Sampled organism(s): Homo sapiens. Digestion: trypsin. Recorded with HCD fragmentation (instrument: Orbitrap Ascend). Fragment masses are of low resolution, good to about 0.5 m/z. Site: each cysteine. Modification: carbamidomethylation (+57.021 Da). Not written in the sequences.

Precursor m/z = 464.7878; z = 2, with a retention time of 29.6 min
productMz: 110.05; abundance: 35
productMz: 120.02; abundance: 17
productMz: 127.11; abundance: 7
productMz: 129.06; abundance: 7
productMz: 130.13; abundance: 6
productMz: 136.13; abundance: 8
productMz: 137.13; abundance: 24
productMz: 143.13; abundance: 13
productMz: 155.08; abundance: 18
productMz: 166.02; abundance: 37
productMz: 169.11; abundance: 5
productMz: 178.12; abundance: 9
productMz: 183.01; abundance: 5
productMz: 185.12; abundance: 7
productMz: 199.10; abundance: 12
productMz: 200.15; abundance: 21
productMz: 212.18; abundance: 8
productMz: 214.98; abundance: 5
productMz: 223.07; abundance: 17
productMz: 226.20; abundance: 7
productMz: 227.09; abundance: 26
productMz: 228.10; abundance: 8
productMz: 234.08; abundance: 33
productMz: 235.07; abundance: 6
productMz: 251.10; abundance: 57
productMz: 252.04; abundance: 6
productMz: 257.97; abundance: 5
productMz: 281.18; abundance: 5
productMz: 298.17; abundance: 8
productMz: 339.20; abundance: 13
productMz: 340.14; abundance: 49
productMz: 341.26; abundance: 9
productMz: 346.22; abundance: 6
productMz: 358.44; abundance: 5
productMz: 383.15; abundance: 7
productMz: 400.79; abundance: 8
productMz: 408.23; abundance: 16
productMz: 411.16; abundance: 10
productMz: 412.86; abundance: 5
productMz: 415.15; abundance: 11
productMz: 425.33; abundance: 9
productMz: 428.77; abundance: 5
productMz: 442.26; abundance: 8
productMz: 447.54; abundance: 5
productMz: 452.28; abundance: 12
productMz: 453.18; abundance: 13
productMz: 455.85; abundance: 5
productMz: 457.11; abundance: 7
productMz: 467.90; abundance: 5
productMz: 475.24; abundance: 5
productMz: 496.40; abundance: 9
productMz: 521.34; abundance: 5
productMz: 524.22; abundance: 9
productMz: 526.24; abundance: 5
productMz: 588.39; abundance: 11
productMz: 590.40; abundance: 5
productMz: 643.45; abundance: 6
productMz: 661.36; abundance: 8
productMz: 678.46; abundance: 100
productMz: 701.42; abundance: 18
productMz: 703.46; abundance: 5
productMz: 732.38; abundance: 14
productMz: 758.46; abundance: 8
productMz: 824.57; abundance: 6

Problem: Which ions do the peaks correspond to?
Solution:
ion	m/z
y1	155.08
y2	226.20
y3	339.20
y4	452.28
y4²⁺	227.09
y6	678.46
y6²⁺	340.14
y7²⁺	408.23
b2	251.10
b5	590.40
b6	703.46
y1-H2O	137.13
y6-NH3	661.36
a2	223.07
parent-H2O²⁺	455.85
Imm-H	110.05

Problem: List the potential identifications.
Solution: IHPELLAK(+8)
Reliability: near certain, 99%

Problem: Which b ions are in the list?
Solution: b2, b5 and b6.

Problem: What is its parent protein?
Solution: Core histone macro-H2A.2 (MACROH2A2, Q9P0M6), residues 109 to 116; it is shared, with other genes numbering 1.